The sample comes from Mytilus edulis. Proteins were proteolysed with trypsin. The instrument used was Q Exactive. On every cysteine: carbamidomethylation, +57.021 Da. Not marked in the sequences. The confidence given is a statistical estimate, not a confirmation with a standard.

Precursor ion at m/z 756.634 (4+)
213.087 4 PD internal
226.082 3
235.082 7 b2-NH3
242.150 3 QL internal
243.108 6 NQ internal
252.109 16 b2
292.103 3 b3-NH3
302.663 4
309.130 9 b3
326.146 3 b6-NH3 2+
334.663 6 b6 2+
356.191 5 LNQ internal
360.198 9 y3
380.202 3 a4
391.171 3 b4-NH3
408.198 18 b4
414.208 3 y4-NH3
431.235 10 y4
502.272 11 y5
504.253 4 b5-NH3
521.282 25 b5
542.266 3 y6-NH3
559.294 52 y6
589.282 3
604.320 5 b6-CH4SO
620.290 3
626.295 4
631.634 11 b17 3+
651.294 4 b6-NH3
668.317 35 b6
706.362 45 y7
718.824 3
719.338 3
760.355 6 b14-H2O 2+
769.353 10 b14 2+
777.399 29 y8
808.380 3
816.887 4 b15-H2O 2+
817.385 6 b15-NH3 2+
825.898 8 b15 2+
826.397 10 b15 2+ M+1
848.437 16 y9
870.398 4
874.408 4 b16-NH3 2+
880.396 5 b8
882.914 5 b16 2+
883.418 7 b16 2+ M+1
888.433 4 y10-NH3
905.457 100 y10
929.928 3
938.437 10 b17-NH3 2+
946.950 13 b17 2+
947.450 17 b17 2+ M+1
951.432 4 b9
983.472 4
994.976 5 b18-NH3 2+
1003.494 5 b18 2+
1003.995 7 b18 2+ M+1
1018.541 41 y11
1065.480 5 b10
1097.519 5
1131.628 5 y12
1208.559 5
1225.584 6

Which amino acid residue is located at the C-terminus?
R = arginine.

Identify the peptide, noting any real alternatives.
NHGVIM[+15.9949]PDANKENTLNQLIGAAFGAAGQR (99%)

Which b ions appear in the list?
b2, b3, b4, b5, b6, b8, b9, b10, b14, b15, b16, b17 and b18.

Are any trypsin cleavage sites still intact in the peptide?
Number missed: 1, directly after K11.

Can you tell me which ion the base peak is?
m/z 905.457, ion y10, the last 10 residues (GAAFGAAGQR), charge 1+.